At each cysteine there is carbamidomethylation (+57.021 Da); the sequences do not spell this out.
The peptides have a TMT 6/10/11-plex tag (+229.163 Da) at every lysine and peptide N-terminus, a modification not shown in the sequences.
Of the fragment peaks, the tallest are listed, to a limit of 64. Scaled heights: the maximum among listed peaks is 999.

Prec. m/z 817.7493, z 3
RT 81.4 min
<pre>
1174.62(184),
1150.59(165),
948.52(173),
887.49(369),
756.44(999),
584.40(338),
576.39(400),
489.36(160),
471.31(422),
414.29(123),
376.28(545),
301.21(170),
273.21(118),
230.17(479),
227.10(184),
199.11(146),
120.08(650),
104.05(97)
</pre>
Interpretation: AIGIGDMFDQPEENESLK
P(correct): 99%
Also possible: -
Calculated mass: 2450.2405 Da
Explained intensity: 97%
Cleavages seen: 11 of 17
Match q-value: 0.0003
Source protein: Collagen alpha-2(VI) chain (col6a2, A0A8M9PVL2)
Position in protein: 826-843
Measured neutral mass: 2450.226 Da
Order not fixed by the main ion series: G5-D6, F8-Q10, P11-E12, E13-E15
What each peak is: y1+ +K (376.28) | y2+ +L (489.36) | y3+ +S (576.39) | y6+ +ENE (948.52) | y8+ +PE (1174.62) | b1+ +A (301.21) | b2+ +I (414.29) | b3+ +G (471.31) | b4+ +I (584.40) | b6+ +GD (756.44) | b7+ +M (887.49) | a1+ (273.21) | internal PE-CO (199.11) | internal PE (227.10) | imm. M (104.05) | imm. F (120.08) | whole tag (230.17)

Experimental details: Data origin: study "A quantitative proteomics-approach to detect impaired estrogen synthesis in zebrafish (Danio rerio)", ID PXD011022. Sampled organism(s): Danio rerio. Recorded for this sample: material: liver; time: 21 days exposure. The proteins were cleaved with trypsin. Instrument = Q Exactive.